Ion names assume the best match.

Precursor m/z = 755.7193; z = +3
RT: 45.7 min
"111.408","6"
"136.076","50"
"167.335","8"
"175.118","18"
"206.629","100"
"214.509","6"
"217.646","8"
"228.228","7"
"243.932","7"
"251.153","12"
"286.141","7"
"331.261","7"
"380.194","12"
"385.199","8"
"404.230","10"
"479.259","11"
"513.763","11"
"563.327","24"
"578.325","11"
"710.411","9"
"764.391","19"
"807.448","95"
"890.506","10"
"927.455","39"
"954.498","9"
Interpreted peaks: y7 at 807.448 | Imm-Y at 136.076 | b8 at 927.455 | y5 at 563.327 | b7 at 764.391 | y1 at 175.118 | b2 at 251.153 | b3 at 380.194 | b4 at 479.259 | b5 at 578.325 | b9²⁺ at 513.763 | y7²⁺ at 404.230 | y8 at 954.498 | y6 at 710.411 | internal-VEG at 286.141
Proposed peptides: {"IHEVVEGYVADVM(+15.99)PFGAFIR": "99%"}
Calculated mass: 2264.1300 Da; Mass error: +2.7 ppm; Intensity explained: 67%; Cleavages seen: 12 of 19; Protein match: DNA-directed RNA polymerase subunit Rpo7 (rpo7, Q8U439); Location: 81-100; Organism: Pyrococcus furiosus; Neutral mass: 2264.136 Da; Order taken from the database: I1-H2, E6-G7, A10-V12, G16-I19

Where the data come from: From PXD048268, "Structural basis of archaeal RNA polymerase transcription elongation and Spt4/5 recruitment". Material from Pyrococcus furiosus was analysed. Recorded for this sample: material: His-tag affinity eluate from cell lysate; genotype: His-tagged rpoD (RNA polymerase subunit D); treatment: pulldown bait: His-tagged RNA polymerase; time: 12 hours growth; medium: half-strength SME with yeast extract, peptone, pyruvate; setting: 95 °C, anaerobic. Cleaved with trypsin. Run on Q Exactive HF.